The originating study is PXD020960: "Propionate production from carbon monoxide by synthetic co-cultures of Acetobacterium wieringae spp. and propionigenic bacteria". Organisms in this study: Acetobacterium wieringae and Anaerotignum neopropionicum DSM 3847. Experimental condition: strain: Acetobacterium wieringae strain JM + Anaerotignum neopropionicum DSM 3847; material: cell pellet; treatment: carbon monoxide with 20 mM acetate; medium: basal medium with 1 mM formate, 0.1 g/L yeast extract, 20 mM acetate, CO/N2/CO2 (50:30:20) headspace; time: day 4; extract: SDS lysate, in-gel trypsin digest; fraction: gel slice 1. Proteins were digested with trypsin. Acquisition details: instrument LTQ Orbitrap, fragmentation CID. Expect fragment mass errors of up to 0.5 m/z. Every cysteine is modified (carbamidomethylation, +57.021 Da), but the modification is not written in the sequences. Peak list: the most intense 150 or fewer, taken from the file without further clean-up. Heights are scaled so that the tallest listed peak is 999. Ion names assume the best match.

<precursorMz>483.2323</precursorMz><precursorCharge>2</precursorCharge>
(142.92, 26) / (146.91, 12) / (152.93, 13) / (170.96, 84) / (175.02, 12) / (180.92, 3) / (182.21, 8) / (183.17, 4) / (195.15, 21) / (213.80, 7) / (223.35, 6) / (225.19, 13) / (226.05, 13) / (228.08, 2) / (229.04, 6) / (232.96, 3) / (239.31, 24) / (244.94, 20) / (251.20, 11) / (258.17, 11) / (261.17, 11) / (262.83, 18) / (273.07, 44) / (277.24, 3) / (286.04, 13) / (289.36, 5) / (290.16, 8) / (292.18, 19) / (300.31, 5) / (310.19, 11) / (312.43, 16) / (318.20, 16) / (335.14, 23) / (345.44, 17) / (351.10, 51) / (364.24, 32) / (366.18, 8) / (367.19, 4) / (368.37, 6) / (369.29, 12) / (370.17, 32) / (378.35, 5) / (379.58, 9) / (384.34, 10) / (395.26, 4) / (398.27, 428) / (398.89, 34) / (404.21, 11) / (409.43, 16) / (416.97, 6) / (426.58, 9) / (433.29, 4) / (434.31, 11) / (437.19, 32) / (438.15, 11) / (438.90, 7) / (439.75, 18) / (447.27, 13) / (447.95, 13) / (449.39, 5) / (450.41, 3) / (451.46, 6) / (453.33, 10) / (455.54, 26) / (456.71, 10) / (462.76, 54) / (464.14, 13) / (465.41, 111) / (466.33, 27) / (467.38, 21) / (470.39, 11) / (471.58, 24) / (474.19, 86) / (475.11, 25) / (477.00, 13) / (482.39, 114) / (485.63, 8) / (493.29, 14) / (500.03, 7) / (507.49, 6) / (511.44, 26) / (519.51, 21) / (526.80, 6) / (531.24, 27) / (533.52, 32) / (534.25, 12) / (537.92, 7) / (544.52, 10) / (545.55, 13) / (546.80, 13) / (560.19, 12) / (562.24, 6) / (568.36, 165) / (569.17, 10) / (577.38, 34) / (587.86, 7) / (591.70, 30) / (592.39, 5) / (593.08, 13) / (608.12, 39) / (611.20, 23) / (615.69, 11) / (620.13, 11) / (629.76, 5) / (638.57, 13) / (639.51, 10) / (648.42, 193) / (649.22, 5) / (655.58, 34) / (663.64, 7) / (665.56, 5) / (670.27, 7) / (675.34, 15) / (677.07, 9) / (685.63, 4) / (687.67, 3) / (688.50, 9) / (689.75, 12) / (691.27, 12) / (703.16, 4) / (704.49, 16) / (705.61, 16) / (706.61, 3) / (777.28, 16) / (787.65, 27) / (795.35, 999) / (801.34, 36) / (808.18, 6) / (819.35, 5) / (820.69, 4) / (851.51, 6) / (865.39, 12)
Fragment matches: [(648.42, "y(6)"), (795.35, "y(7)"), (398.27, "y(7)^2+"), (170.96, "b(2)"), (801.34, "b(8)-H2O"), (474.19, "prec-H2O^2+"), (649.22, "y(6) M+1")]
Ranking:
* GIFDEDAAK - 0.90
Molecular formula: C42H64N10O16
Calculated monoisotopic mass: 964.4502 Da
Explained intensity: 47%
Organism: Acetobacterium wieringae
Observed mass: 964.450 Da
Stretches of unproven order: G1-I2, D4-K9